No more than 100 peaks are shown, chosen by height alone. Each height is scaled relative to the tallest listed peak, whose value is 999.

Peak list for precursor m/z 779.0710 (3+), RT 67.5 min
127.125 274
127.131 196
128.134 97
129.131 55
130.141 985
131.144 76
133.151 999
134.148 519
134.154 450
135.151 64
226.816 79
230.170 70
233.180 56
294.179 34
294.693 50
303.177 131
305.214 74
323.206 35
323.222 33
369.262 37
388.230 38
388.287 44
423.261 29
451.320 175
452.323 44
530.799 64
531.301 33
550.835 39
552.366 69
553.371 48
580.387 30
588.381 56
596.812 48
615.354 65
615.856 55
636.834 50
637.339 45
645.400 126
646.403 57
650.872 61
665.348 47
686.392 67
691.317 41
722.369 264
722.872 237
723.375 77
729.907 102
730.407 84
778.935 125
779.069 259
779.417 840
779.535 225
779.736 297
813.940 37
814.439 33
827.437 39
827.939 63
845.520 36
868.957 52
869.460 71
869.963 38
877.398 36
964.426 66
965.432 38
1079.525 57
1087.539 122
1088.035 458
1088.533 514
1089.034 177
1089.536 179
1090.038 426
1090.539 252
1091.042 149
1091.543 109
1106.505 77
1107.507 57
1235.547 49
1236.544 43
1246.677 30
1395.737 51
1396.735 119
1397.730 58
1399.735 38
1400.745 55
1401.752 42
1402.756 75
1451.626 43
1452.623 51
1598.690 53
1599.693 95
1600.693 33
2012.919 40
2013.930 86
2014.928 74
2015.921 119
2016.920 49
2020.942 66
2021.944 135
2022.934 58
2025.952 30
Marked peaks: y2 303.177, y5 691.317, y6 877.398, y7 964.426, y9 1106.505, y10 1235.547, y12 1451.626, y13 1598.690, b1²⁺ 369.262, b4²⁺ 550.835, b5²⁺ 615.354, b6²⁺ 650.872, b7²⁺ 686.392, b8²⁺ 729.907, b9-H2O²⁺ 813.940, p³⁺ 779.069, tag ion 305.214, reporter ion 127.125, reporter ion 127.131, reporter ion 128.134, reporter ion 129.131, reporter ion 130.141, reporter ion 131.144, reporter ion 133.151, reporter ion 134.148, reporter ion 134.154, reporter ion 135.151, b5²⁺ M+1 615.856, b8²⁺ M+1 730.407, b9-H2O²⁺ M+1 814.439, y7 M+1 965.432, y9 M+1 1107.507, y10 M+1 1236.544, y12 M+1 1452.623, y13 M+1 1599.693, y13 M+2 1600.693
Proposed peptides:
1) [TMTpro]-K[TMTpro]FSEEAASWMQEQR (confidence 99%)
Mods: a TMTpro tag on the N-terminus and a TMTpro tag on K1
Formula: C90[13C]14H161N23[15N]4O31S
Calculated monoisotopic mass: 2334.1924 Da
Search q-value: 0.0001
Precursor neutral mass: 2334.191 Da

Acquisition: The proteins were cleaved with trypsin. The peptides were measured on Orbitrap Fusion Lumos.